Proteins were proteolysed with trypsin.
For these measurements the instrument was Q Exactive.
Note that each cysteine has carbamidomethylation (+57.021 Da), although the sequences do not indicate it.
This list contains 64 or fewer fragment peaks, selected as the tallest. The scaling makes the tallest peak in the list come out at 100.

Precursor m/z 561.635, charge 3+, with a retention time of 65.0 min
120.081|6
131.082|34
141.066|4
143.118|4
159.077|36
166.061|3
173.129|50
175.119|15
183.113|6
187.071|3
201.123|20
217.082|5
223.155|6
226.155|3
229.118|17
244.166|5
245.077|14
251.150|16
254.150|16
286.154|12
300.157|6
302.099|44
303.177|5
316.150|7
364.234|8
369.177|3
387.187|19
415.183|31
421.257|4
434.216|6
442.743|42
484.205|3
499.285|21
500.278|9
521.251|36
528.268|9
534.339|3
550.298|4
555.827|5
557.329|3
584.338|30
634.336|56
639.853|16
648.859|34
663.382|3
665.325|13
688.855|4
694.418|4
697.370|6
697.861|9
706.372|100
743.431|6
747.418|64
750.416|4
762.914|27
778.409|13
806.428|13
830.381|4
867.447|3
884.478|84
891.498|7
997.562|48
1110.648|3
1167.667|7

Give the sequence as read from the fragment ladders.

For precursor m/z 561.635 and charge 3+: neutral mass 1681.883 Da.

y-ion ladder, read starting at the C-terminus, from H2O plus a proton (19.018):
y1 175.119: +156.101 = R
y2 303.177: +128.058 = Q
y3 434.216: +131.039 = M
y4 521.251: +87.035 = S
y5 634.336: +113.085 = L/I
y6 747.418: +113.082 = L/I
y7 884.478: +137.060 = H
y8 997.562: +113.084 = L/I
y9 1110.648: +113.086 = L/I
y10 1167.667: +57.019 = G
What remains between the final y ion and the whole peptide (MH+)? 515.22 = unidentified residues

Stepping through the b ions from the N-terminus, beginning from a proton (1.007):
b2 159.077: +158.070 = a gap consistent with A + S, or G + T
b4 387.187: +228.110 = a gap consistent with D + L/I, or E + V, or M + P

From b 387.187, y 1167.667 and the neutral mass: 129.04 = E

So far the sequence reads [gap 158.070][gap 228.110]EGLLHLLSMQR, with masses in place of the unread parts. I and L are not distinguished.

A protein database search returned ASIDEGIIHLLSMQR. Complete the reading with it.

158.070 Da is AS, whose residues add up to 158.069.
228.110 Da is ID, whose residues add up to 228.111.
Total: 1681.882 Da calculated, 1681.883 Da from the precursor.

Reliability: 0.99
Marked peaks:
131.082: a2
141.066: b2-H2O
159.077: b2
173.129: int SI-CO
175.119: y1
183.113: int SI-H2O
187.071: int EG
201.123: int SI
217.082: int DE-CO
223.155: int IH-CO
229.118: int ID
244.166: a3
245.077: int DE
251.150: int IH
254.150: b3-H2O
286.154: y2-NH3
300.157: int EGI
302.099: int DEG
303.177: y2
316.150: int SID
364.234: int IIH
369.177: b4-H2O
387.187: b4
415.183: int IDEG
421.257: int GIIH
434.216: y3
442.743: y7(2+)
499.285: y8(2+)
521.251: y4
555.827: y9(2+)
584.338: y10(2+)
634.336: y5
639.853: y11-H2O(2+)
648.859: y11(2+)
697.370: y12-H2O(2+)
697.861: y12-NH3(2+)
706.372: y12(2+)
747.418: y6
762.914: y13(2+)
806.428: y14(2+)
867.447: y7-NH3
884.478: y7
997.562: y8
1110.648: y9
1167.667: y10